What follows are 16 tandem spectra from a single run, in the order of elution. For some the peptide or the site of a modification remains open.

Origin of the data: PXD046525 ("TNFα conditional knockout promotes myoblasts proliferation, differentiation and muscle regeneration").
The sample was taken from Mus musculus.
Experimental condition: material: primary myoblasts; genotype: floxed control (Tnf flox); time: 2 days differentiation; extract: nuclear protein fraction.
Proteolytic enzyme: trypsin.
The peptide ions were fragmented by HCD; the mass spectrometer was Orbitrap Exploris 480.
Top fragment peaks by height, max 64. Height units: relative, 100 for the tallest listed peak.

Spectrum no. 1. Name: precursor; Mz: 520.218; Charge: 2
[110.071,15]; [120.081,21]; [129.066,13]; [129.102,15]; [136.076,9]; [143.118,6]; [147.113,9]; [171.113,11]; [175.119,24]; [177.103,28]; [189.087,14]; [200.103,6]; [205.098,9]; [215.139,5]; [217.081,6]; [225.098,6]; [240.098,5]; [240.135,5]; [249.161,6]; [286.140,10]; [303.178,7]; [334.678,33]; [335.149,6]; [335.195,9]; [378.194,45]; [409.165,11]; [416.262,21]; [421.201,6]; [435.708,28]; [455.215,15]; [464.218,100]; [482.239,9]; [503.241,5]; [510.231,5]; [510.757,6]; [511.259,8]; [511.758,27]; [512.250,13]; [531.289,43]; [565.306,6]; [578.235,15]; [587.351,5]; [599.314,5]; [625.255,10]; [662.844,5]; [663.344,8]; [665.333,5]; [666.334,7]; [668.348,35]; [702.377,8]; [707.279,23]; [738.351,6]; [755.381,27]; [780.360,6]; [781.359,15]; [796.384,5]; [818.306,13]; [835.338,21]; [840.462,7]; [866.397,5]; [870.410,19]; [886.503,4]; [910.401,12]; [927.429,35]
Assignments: {"immonium F": 120.081, "y1": 175.119, "a2": 177.103, "b2": 205.098, "y2": 335.149, "y6-H2O++": 409.165, "y4": 578.235, "y5": 707.279, "y6-NH3": 818.306, "y6": 835.338}
Ranking: {"GFQENEC[+57.0215]R": "confident"}
PTMs: carbamidomethylation on C7
Looks chimeric with: LGDSHDLQR (2+), giving b2 171.113, b3 286.140, y2 303.178, y3 416.262, b5 510.231, y4 531.289, b6 625.255, y5 668.348, y6 755.381, b8 866.397, y7 870.410, y8 927.429

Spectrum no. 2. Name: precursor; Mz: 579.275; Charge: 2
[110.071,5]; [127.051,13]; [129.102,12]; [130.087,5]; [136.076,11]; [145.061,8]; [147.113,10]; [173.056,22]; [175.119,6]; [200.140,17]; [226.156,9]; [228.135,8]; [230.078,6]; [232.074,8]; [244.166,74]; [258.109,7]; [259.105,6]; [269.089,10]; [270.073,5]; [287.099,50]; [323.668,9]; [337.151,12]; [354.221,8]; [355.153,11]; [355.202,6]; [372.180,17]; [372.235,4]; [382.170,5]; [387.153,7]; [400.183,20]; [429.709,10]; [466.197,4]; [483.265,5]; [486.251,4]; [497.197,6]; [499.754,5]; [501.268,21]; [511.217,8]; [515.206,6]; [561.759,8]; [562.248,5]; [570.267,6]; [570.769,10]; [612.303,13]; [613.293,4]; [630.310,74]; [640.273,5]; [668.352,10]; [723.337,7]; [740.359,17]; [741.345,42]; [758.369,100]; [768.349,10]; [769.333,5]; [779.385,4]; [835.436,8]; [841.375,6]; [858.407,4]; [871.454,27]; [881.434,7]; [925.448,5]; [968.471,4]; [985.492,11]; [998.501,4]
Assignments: {"y1-H2O": 129.102, "y1-NH3": 130.087, "a2": 145.061, "y1": 147.113, "b2": 173.056, "int(NL-CO)": 200.140, "y2-H2O": 226.156, "int(NL)": 228.135, "int(DN)": 230.078, "y2": 244.166, "int(QE)": 258.109, "a3": 259.105, "b3-H2O": 269.089, "b3-NH3": 270.073, "b3": 287.099, "y3-NH3": 355.202, "b4-H2O": 382.170, "int(QEE)": 387.153, "b4": 400.183, "y4": 501.268, "b5-NH3": 511.217, "precursor-H2O++": 570.267, "precursor-NH3++": 570.769, "y5-H2O": 612.303, "y5": 630.310, "y6-H2O": 740.359, "y6-NH3": 741.345, "y6": 758.369, "y7": 871.454, "y8-NH3": 968.471, "y8": 985.492}
Ranking: {"GDNLQEEQPK": "confident"}
PTMs: none

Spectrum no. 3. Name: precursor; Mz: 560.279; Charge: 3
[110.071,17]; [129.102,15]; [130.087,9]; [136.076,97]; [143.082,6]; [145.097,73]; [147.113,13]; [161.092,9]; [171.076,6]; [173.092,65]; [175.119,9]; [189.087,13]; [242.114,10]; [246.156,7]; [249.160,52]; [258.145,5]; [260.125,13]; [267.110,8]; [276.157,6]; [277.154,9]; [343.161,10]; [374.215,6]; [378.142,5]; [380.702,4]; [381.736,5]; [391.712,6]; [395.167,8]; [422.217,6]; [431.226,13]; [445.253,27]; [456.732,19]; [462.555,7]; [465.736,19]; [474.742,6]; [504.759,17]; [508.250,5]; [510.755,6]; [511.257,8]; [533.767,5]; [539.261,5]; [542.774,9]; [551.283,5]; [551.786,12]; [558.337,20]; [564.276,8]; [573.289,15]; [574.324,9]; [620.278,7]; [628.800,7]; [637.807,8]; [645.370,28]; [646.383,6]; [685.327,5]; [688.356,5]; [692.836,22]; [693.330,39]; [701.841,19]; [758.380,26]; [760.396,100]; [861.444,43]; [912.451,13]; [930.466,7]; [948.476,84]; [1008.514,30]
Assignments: {"immonium H": 110.071, "y1-H2O": 129.102, "y1-NH3": 130.087, "immonium Y": 136.076, "y1": 147.113, "a2": 249.160, "y2-H2O": 258.145, "y2": 276.157, "b2": 277.154, "y7++": 391.712, "int(QEH)": 395.167, "y9++": 504.759, "int(LQEH)": 508.250, "y10++": 573.289, "y5": 574.324, "int(PEAHGQ)": 620.278, "y11-H2O++": 628.800, "y11++": 637.807, "y12-H2O++": 692.836, "b12-H2O++": 693.330, "y12++": 701.841, "y13++": 758.380, "y9": 1008.514}
Ranking: {"YLQEHPEAHGQIEK": "confident"}
PTMs: none

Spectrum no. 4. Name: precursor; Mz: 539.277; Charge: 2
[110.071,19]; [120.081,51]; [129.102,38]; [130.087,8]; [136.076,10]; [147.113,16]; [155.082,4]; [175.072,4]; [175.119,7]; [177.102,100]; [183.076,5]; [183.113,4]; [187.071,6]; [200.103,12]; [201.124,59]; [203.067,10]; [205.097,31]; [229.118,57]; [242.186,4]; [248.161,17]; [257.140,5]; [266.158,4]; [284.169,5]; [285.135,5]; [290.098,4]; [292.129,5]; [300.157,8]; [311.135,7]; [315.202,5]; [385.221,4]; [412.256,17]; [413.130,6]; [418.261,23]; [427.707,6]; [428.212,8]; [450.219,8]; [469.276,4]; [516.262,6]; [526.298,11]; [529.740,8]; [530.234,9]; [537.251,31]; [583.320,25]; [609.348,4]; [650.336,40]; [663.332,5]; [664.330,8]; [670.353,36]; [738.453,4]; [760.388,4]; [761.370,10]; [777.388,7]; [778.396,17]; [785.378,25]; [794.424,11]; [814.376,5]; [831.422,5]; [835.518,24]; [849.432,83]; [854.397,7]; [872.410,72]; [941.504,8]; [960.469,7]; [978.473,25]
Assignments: {"y1-H2O": 129.102, "y1-NH3": 130.087, "y1": 147.113, "a2": 201.124, "b2": 229.118, "y2": 248.161, "int(SSD)": 290.098, "b3": 300.157, "b4": 428.212, "y4": 450.219, "y5": 537.251, "y6": 650.336, "y7-H2O": 760.388, "y7-NH3": 761.370, "y7": 778.396, "y8-H2O": 831.422, "y8": 849.432, "y9-H2O": 960.469, "y9": 978.473}
Ranking: {"VEAQLSSDTK": "confident"}
PTMs: none

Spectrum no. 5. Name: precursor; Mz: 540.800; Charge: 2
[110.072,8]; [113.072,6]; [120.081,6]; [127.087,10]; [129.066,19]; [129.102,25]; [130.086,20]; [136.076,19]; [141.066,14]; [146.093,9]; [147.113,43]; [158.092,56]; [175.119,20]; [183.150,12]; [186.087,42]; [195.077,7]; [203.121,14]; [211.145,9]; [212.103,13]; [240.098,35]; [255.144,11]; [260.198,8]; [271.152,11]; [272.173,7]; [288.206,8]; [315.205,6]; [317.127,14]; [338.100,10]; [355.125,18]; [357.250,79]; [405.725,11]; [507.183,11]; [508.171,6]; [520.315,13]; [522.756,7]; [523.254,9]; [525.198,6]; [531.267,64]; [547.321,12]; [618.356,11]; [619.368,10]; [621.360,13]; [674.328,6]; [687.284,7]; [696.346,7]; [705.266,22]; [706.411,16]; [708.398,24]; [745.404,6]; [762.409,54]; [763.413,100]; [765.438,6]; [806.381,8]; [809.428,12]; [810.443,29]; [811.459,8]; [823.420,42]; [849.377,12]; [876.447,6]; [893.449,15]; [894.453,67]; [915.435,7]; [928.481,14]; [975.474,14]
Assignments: {"y1-NH3": 158.092, "y1": 175.119, "y2-NH3": 255.144, "b3": 271.152, "y2": 272.173, "y8++": 405.725, "b8": 696.346, "b9": 809.428, "y8": 810.443}
Ranking: {"GGRPGDGVLPR": "fairly confident"}
PTMs: none
Looks chimeric with: NAMGSASATIR (2+), giving b2 186.087, y2 288.206, b3 317.127, y5 547.321, y6 618.356, y8 762.409, y9 893.449

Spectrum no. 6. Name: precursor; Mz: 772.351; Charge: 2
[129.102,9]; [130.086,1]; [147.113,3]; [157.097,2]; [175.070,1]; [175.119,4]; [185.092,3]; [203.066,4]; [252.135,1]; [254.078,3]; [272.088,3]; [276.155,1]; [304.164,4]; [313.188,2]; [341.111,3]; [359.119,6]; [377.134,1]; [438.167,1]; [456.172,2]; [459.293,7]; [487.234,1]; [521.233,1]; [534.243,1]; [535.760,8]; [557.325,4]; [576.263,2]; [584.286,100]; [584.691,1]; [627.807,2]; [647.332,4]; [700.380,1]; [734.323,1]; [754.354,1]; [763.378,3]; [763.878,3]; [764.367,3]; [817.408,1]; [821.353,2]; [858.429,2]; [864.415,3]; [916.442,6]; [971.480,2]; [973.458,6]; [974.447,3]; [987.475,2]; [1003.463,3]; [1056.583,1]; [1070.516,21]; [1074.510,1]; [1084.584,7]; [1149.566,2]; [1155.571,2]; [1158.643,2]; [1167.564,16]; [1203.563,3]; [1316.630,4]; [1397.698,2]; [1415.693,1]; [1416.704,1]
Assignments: {"int(SP-CO)": 157.097, "a2": 175.070, "y1": 175.119, "int(SP)": 185.092, "b2": 203.066, "int(PPG)": 252.135, "b3-H2O": 272.088, "y2": 304.164, "b4-H2O": 359.119, "b4": 377.134, "b5-H2O": 456.172, "y9++": 487.234, "int(PPGPGD)": 521.233, "y4": 534.243, "y10++": 535.760, "y11++": 584.286, "y12++": 627.807, "y5": 647.332, "y8": 916.442, "y9": 973.458, "y10": 1070.516, "y11-H2O": 1149.566, "y11": 1167.564}
Ranking: {"DSSSPPGPGDLTEER": "confident"}
PTMs: none
Looks chimeric with: KVIEEQMEPALEK (2+), giving y1 147.113, y2 276.155, y7 817.408, y9 1074.510, b10 1155.571, y10 1203.563, b12 1397.698

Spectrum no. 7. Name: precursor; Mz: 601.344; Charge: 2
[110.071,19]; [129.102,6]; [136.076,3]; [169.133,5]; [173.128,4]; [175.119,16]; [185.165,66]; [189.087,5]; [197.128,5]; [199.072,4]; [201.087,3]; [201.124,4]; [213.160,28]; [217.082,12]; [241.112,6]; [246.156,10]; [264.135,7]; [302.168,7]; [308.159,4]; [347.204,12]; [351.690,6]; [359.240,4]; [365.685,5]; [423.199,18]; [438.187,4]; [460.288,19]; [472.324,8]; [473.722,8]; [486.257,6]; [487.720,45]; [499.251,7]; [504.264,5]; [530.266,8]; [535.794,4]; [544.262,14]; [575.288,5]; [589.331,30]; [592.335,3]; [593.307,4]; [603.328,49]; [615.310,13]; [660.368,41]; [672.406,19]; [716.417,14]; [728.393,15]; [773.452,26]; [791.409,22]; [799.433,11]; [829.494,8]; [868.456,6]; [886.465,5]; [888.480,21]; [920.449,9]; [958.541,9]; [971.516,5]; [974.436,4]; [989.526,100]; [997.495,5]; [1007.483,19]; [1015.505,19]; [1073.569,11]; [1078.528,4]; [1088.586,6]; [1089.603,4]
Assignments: {"y1": 175.119, "a2": 185.165, "b2": 213.160, "y2": 246.156, "y3": 359.240, "y4": 472.324, "y9-H2O++": 486.257, "y10-H2O++": 535.794, "precursor-H2O++": 592.335, "y6": 672.406, "y7": 773.452, "y8": 888.480, "y9-H2O": 971.516, "y9": 989.526, "y10": 1088.586}
Ranking: {"LVTDTAEILAR": "confident"}
PTMs: none

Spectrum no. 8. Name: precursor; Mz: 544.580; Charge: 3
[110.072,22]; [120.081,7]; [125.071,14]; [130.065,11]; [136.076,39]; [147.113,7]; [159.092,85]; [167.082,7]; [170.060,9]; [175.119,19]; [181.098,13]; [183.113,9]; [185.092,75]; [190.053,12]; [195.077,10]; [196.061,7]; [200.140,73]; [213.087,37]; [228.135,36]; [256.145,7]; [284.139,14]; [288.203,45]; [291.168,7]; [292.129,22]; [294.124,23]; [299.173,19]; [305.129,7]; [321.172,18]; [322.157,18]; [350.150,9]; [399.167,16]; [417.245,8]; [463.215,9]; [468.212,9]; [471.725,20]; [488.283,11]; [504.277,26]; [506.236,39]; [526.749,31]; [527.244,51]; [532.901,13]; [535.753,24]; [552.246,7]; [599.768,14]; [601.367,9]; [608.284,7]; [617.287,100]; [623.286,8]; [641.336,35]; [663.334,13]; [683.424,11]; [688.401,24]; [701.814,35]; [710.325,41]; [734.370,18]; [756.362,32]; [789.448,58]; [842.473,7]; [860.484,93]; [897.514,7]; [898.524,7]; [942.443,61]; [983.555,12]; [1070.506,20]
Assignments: {"immonium H": 110.072, "immonium Y": 136.076, "immonium W": 159.092, "y1": 175.119, "a2": 185.092, "b2-H2O": 195.077, "b2": 213.087, "int(PW-CO)": 256.145, "int(PW)": 284.139, "y2": 288.203, "int(YQ)": 292.129, "y5++": 321.172, "int(WY-CO)": 322.157, "int(WY)": 350.150, "b3": 399.167, "y3": 417.245, "y7-NH3++": 463.215, "y7++": 471.725, "y4": 504.277, "y11+++": 506.236, "y8-H2O++": 526.749, "y8-NH3++": 527.244, "y8++": 535.753, "y9-H2O++": 608.284, "y9++": 617.287, "y5": 641.336, "y10-NH3++": 701.814, "y10++": 710.325, "y6": 756.362, "y7": 942.443, "y8": 1070.506}
Ranking: {"DPWYQWDHSELR": "confident"}
PTMs: none
Looks chimeric with: NLATSLAELR (2+), giving b2 228.135, b3 299.173, y4 488.283, y5 601.367, y6 688.401, y7 789.448, y8 860.484

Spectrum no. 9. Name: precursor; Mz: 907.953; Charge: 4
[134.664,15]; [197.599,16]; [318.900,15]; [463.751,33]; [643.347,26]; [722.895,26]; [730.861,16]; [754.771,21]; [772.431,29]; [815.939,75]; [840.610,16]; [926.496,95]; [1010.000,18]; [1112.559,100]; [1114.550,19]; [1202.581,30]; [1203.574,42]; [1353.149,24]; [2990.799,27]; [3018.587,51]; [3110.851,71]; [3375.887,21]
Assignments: {"y8++": 463.751, "y5": 643.347, "b15++": 722.895, "b16++": 772.431, "b17++": 815.939, "y8": 926.496, "y10": 1112.559, "b24++": 1202.581}
Ranking: {"KSATVKPGTVGAAEFVSPC[+57.0215]ETGDNIGEPSVLEEPR": "tentative"}

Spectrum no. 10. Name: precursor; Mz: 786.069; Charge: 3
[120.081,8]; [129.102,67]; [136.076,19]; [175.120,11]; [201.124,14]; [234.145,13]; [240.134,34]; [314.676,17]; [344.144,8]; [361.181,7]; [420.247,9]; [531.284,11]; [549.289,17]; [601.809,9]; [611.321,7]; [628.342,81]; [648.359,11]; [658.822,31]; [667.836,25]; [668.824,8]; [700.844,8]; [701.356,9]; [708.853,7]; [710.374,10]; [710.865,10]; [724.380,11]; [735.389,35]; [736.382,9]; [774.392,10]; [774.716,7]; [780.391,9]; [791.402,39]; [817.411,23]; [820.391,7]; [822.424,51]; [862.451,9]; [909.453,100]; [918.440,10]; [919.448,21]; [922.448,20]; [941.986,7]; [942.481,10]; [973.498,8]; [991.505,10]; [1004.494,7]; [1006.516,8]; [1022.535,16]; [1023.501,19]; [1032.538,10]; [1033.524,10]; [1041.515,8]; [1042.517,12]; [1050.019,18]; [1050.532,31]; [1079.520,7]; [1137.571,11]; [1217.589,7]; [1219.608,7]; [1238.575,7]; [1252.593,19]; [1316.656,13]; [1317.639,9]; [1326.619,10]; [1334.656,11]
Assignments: {"immonium F": 120.081, "y1-H2O": 129.102, "int(LS)": 201.124, "y2": 234.145, "b2-H2O": 240.134, "int(IDD)": 344.144, "y4": 420.247, "y5-H2O": 531.284, "y5": 549.289, "b10-NH3++": 601.809, "y6": 648.359, "b11-H2O++": 658.822, "b11++": 667.836, "b12++": 724.380, "y7": 735.389, "precursor-NH3+++": 780.391, "y8": 822.424, "b7": 862.451, "y9": 909.453, "y17++": 941.986, "y17++ isotope": 942.481, "b8-H2O": 973.498, "b8": 991.505, "y18++": 1006.516, "y10": 1022.535, "y19-NH3++": 1041.515, "y19++": 1050.019, "y11": 1137.571, "b10": 1219.608, "y12": 1252.593, "b11-H2O": 1316.656, "b11-NH3": 1317.639, "b11": 1334.656}
Ranking: {"EKSEFKLEIDDLSSSVESVSK": "fairly confident"}
PTMs: none

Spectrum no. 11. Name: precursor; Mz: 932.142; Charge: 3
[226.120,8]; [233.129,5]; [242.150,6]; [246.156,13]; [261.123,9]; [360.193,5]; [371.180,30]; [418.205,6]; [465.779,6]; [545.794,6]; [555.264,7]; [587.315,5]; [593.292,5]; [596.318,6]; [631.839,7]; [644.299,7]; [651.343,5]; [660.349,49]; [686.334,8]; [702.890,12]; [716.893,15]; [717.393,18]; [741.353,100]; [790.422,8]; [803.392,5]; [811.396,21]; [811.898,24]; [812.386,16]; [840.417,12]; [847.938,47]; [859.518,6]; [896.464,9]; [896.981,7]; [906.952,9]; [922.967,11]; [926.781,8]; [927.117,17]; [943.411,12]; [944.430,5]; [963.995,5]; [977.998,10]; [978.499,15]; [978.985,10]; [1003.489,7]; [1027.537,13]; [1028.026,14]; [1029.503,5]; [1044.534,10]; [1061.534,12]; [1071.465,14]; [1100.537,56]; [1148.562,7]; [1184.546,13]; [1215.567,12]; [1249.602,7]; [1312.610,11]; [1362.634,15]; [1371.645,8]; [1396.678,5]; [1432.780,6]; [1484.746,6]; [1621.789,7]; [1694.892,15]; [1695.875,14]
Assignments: {"int(PY-CO)": 233.129, "int(AGI)": 242.150, "y2": 246.156, "int(PY)": 261.123, "int(PYV)": 360.193, "y7++": 371.180, "y4": 418.205, "b8++": 465.779, "b9++": 545.794, "b10-H2O++": 587.315, "b10++": 596.318, "b11++": 631.839, "y6": 644.299, "b12-H2O++": 651.343, "b12++": 660.349, "b13++": 716.893, "b13++ isotope": 717.393, "y7": 741.353, "b14++": 790.422, "y8": 840.417, "b15++": 847.938, "b7": 859.518, "b16++": 896.464, "b17++": 977.998, "b17++ isotope": 978.499, "y9": 1003.489, "b18++": 1027.537, "y10": 1100.537, "y11": 1215.567, "y12": 1362.634, "b13": 1432.780}
Ranking: {"LERPIHLAC[+57.0215]TAGIFDPYVPPEGDAR": "confident"}
PTMs: carbamidomethylation on C9

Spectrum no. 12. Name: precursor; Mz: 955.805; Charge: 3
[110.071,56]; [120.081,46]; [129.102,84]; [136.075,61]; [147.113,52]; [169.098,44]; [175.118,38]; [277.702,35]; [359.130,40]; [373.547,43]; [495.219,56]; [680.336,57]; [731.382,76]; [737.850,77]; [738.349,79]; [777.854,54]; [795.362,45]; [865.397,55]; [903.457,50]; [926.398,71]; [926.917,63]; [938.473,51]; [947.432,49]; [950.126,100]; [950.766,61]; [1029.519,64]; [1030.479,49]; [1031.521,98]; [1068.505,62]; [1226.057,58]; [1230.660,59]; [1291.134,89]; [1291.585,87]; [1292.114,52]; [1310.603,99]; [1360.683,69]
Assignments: {"immonium F": 120.081, "y1-H2O": 129.102, "y1": 147.113, "b11++": 680.336, "b6": 731.382, "b12++": 737.850, "b12++ isotope": 738.349, "b13++": 795.362, "precursor-NH3+++": 950.126, "b17-H2O++": 1030.479, "b22++": 1310.603}
Ranking: {"KRPSFDDRLEDDDFDLIEENLGVK": "fairly confident"}
PTMs: none

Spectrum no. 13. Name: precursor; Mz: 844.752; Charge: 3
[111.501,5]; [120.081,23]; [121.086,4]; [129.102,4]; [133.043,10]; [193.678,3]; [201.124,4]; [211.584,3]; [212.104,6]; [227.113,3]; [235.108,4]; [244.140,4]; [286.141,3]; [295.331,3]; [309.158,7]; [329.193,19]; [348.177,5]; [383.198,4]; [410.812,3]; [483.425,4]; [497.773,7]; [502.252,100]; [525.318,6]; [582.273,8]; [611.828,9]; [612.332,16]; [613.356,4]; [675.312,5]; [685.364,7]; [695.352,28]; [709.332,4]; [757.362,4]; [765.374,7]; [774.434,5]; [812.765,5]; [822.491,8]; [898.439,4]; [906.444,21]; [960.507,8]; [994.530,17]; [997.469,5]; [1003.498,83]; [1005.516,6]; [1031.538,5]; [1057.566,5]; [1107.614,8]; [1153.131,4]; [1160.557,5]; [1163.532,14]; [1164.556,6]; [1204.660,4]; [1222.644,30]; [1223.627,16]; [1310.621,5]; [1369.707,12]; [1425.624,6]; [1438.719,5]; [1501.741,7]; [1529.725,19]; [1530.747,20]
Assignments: {"immonium F": 120.081, "immonium F isotope": 121.086, "immonium C(cam)": 133.043, "int(LS)": 201.124, "int(PN)": 212.104, "b2-NH3": 227.113, "b2": 244.140, "int(LGD)": 286.141, "int(PPN)": 309.158, "y3": 329.193, "y7++": 348.177, "b10++": 497.773, "y10++": 502.252, "b5": 525.318, "y11++": 582.273, "b12++": 611.828, "b13++": 685.364, "y7": 695.352, "b14++": 765.374, "b8": 822.491, "y9": 906.444, "b10": 994.530, "y10": 1003.498, "b11": 1107.614, "y11": 1163.532, "b12": 1222.644, "b13": 1369.707, "y13": 1425.624, "a14": 1501.741, "b14": 1529.725}
Ranking: {"SRPALSPLGDIDFC[+57.0215]PPNPGPDGPR": "fairly confident"}
PTMs: carbamidomethylation on C14

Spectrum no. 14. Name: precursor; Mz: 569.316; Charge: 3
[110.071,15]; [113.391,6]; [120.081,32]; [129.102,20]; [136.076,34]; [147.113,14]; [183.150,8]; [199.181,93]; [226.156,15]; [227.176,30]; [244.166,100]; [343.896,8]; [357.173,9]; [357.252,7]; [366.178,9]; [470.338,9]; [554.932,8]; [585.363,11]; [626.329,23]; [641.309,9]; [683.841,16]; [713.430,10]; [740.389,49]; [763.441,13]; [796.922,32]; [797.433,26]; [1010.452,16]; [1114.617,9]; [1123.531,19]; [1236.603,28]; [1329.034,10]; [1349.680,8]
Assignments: {"immonium H": 110.071, "y1-H2O": 129.102, "y1": 147.113, "a2": 199.181, "y2-H2O": 226.156, "b2": 227.176, "y2": 244.166, "y3": 357.252, "int(LDH)": 366.178, "y4": 470.338, "y5": 585.363, "y10++": 626.329, "y11++": 683.841, "y6": 713.430, "y12++": 740.389, "y13++": 796.922, "b10": 1236.603, "b11": 1349.680}
Ranking: {"LLLDHQC[+57.0215]LQDLLPK": "confident"}
PTMs: carbamidomethylation on C7

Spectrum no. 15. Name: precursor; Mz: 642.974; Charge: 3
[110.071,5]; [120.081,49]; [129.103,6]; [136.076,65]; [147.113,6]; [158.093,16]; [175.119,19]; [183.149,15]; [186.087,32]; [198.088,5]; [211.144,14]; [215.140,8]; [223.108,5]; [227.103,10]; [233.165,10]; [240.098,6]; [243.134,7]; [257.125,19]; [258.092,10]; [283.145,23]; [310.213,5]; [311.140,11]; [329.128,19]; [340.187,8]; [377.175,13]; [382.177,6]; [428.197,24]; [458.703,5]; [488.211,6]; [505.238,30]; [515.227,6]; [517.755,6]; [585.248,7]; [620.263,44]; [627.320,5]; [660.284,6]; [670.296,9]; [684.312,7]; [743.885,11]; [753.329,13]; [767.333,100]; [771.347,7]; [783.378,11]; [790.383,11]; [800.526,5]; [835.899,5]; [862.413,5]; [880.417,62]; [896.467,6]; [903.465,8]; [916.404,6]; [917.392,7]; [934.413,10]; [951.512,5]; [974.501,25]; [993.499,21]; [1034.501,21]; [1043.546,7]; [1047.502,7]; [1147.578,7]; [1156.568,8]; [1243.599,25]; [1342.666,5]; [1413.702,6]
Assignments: {"immonium F": 120.081, "immonium Y": 136.076, "a2": 158.093, "y1": 175.119, "b2": 186.087, "b3-NH3": 240.098, "b3": 257.125, "int(PC[+57.0215])": 258.092, "int(APC[+57.0215])": 329.128, "y3": 377.175, "int(PC[+57.0215]AV)": 428.197, "y4-NH3": 488.211, "y4": 505.238, "int(PC[+57.0215]AVS)": 515.227, "b6": 585.248, "y5": 620.263, "b7": 684.312, "b8-H2O": 753.329, "y6": 767.333, "b8": 771.347, "y14++": 835.899, "y7-H2O": 862.413, "y7": 880.417, "b9-H2O": 916.404, "b9-NH3": 917.392, "b9": 934.413, "y8": 993.499, "b10": 1047.502, "y9": 1156.568, "y10": 1243.599, "y11": 1342.666, "y12": 1413.702}
Ranking: {"NAAPC[+57.0215]AVSYLLFDQSDR": "confident"}
PTMs: carbamidomethylation on C5

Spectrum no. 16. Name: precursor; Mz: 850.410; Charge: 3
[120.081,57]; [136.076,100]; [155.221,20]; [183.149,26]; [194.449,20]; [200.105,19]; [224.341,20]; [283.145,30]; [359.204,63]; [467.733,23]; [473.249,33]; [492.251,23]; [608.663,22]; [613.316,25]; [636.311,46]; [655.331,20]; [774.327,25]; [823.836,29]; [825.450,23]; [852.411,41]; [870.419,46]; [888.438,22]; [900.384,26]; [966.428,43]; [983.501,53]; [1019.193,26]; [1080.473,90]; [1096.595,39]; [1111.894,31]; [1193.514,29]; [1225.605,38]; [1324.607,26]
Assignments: {"immonium F": 120.081, "immonium Y": 136.076, "y3": 359.204, "y4": 473.249, "b9++": 492.251, "b11++": 613.316, "y5": 636.311, "b6": 655.331, "b8-H2O": 852.411, "b8": 870.419, "y8": 966.428, "b9": 983.501, "y9": 1080.473, "b10": 1096.595, "b11": 1225.605, "y11": 1324.607}
Ranking: {"GHFAELSQLLEMLNDSQYNPSR": "fairly confident"}
PTMs: none